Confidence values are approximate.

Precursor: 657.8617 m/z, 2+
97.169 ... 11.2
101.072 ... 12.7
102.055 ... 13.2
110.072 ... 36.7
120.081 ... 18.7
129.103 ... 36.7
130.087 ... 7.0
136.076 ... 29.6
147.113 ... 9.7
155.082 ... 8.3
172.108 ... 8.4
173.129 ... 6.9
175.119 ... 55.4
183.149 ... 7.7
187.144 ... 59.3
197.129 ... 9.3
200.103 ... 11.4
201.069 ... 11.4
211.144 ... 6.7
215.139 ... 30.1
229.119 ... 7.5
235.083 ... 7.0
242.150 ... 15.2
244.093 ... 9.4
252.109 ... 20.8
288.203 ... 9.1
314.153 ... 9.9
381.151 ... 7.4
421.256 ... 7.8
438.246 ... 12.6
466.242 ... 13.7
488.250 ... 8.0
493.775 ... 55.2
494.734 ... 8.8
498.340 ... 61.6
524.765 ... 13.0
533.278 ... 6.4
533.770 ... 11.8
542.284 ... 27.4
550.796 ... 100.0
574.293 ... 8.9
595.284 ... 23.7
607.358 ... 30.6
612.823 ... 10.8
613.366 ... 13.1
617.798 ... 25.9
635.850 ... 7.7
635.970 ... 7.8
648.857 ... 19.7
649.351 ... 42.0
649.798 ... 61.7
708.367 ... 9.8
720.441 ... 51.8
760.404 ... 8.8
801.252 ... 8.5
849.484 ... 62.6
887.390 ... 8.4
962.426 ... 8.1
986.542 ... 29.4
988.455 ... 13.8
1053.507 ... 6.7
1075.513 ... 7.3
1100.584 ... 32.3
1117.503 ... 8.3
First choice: TINHEISVFVR - 99%
PTMs: none | Elemental formula: C59H95N17O17 | Calculated mass: 1313.7092 Da | Precursor error: -0.3 ppm | Intensity explained: 59% | Bonds covered: 7 of 10 | Protein: Dystroglycan 1 (Dg, A0A0C4DHF6) | Residues: 757-767 | Protein's organism: Drosophila melanogaster | Measured neutral mass: 1313.709 Da | Residues the ladder does not order: T1-I2, S7-V8, F9-V10
Ion assignments:
97.169 ... 11.2 <?>
101.072 ... 12.7 <?>
102.055 ... 13.2 <imm. E>
110.072 ... 36.7 <imm. H>
120.081 ... 18.7 <imm. F>
129.103 ... 36.7 <?>
130.087 ... 7.0 <?>
136.076 ... 29.6 <?>
147.113 ... 9.7 <?>
155.082 ... 8.3 <?>
172.108 ... 8.4 <?>
173.129 ... 6.9 <?>
175.119 ... 55.4 <y_1>
183.149 ... 7.7 <?>
187.144 ... 59.3 <a_2>
197.129 ... 9.3 <b_2-H2O>
200.103 ... 11.4 <?>
201.069 ... 11.4 <?>
211.144 ... 6.7 <?>
215.139 ... 30.1 <b_2>
229.119 ... 7.5 <?>
235.083 ... 7.0 <?>
242.150 ... 15.2 <?>
244.093 ... 9.4 <?>
252.109 ... 20.8 <internal-NH>
288.203 ... 9.1 <?>
314.153 ... 9.9 <?>
381.151 ... 7.4 <internal-NHE>
421.256 ... 7.8 <y_3>
438.246 ... 12.6 <a_4>
466.242 ... 13.7 <b_4>
488.250 ... 8.0 <?>
493.775 ... 55.2 <y_8++>
494.734 ... 8.8 <?>
498.340 ... 61.6 <?>
524.765 ... 13.0 <?>
533.278 ... 6.4 <?>
533.770 ... 11.8 <?>
542.284 ... 27.4 <y_9-NH3++>
550.796 ... 100.0 <y_9++>
574.293 ... 8.9 <?>
595.284 ... 23.7 <b_5>
607.358 ... 30.6 <y_5>
612.823 ... 10.8 <?>
613.366 ... 13.1 <?>
617.798 ... 25.9 <?>
635.850 ... 7.7 <?>
635.970 ... 7.8 <?>
648.857 ... 19.7 <precursor-H2O++>
649.351 ... 42.0 <precursor-NH3++>
649.798 ... 61.7 <?>
708.367 ... 9.8 <b_6>
720.441 ... 51.8 <y_6>
760.404 ... 8.8 <?>
801.252 ... 8.5 <?>
849.484 ... 62.6 <y_7>
887.390 ... 8.4 <?>
962.426 ... 8.1 <?>
986.542 ... 29.4 <y_8>
988.455 ... 13.8 <?>
1053.507 ... 6.7 <?>
1075.513 ... 7.3 <?>
1100.584 ... 32.3 <y_9>
1117.503 ... 8.3 <?>
Another precursor seems to contribute: QAEC[Nethylmaleimide]M[Oxidation]DPLLR, charge 2, m/z 658.80; its peaks: b_2 200.10, y_2 288.20, y_4 498.34, y_5 613.37, y_6 760.40, y_7 988.46, y_8 1117.50

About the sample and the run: Sample origin: Drosophila melanogaster. Sample details: strain: S2R+; material: cells; genotype: control knockdown (lacZ dsRNA). Proteolysis: trypsin. Spectra were recorded on Q Exactive Plus using HCD fragmentation.